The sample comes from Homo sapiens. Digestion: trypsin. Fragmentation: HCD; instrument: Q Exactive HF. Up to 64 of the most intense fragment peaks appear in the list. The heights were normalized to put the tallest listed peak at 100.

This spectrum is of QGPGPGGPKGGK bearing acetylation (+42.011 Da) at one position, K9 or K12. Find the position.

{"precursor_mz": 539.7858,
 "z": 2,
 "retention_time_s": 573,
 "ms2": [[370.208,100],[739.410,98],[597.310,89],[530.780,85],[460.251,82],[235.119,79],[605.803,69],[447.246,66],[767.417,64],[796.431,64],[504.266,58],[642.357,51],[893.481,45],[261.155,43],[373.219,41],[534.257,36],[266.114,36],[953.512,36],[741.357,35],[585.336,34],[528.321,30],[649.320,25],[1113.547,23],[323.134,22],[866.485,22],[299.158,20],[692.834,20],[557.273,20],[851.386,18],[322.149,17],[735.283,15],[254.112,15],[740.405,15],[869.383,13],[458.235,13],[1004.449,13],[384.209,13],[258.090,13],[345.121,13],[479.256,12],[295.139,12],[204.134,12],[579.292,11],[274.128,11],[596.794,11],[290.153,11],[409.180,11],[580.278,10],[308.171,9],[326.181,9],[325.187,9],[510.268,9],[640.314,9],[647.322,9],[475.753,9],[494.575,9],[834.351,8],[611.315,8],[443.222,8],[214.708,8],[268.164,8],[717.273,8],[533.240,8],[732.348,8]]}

Result: site K9, QGPGPGGPK[Acetyl]GGK. Evidence: y2 at 204.134 and y3 at 261.155. Fits K9. Does not fit K12.

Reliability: high
Peak identities: 370.208 (y8^2+) | 739.410 (y8) | 530.780 (parent-H2O^2+) | 447.246 (y10^2+) | 796.431 (y9) | 642.357 (y7) | 893.481 (y10) | 261.155 (y3) | 266.114 (b3-NH3) | 585.336 (y6) | 323.134 (b4-NH3) | 322.149 (b4-H2O) | 204.134 (y2) | 325.187 (int(GPK[Acetyl])) | 475.753 (y11^2+) | 268.164 (int(PK[Acetyl])) | 533.240 (b7-H2O)